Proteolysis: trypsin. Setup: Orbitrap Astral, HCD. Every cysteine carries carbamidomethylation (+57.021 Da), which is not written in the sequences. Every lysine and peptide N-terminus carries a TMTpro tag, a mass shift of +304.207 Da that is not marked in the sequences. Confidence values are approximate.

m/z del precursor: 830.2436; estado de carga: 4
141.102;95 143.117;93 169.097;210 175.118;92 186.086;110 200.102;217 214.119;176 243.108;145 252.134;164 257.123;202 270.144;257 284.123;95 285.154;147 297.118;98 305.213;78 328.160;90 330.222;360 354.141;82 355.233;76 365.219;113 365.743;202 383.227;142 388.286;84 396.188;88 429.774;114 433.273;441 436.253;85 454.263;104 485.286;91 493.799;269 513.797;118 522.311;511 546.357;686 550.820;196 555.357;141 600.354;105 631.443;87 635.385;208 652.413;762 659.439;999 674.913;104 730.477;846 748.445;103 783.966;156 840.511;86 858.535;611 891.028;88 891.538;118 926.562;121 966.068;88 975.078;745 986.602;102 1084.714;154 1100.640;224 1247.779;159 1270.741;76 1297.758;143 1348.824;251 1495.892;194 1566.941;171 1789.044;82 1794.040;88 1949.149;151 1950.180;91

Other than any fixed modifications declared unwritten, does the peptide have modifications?
Negative.

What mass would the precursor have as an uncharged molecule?
Using (m/z − 1.00728) × 4, the mass is 3316.945 Da.

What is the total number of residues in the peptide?
26 residues.

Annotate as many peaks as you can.
175.118 [y1] | 555.357 [y5] | 652.413 [y6] | 1084.714 [y7] | 1247.779 [y8] | 1348.824 [y9] | 674.913 [y9 2+] | 1495.892 [y10] | 748.445 [y10 2+] | 1566.941 [y11] | 783.966 [y11 2+] | 840.511 [y12 2+] | 891.028 [y13 2+] | 926.562 [y14 2+] | 1949.149 [y15] | 975.078 [y15 2+] | 433.273 [b1] | 546.357 [b2] | 659.439 [b3] | 730.477 [b4] | 858.535 [b5] | 986.602 [b6] | 1100.640 [b8] | 1270.741 [b10] | 635.385 [y6-NH3] | 966.068 [y15-H2O 2+] | 631.443 [a3] | 141.102 [internal PA-CO] | 169.097 [internal PA] | 186.086 [internal QG] | 200.102 [internal AQ] | 214.119 [internal GGV] | 243.108 [internal QGG] | 252.134 [internal PPG] | 257.123 [internal QQ] | 270.144 [internal PAT] | 285.154 [internal GGVA] | 328.160 [internal AQQ] | 365.219 [internal PPGL] | 383.227 [internal PATL] | 454.263 [internal PATLA] | 305.213 [whole tag] | 891.538 [y13 2+ isotope]

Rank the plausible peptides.
1) QLLAQQGGVAVPATLAFTYKPPGLLR, 99%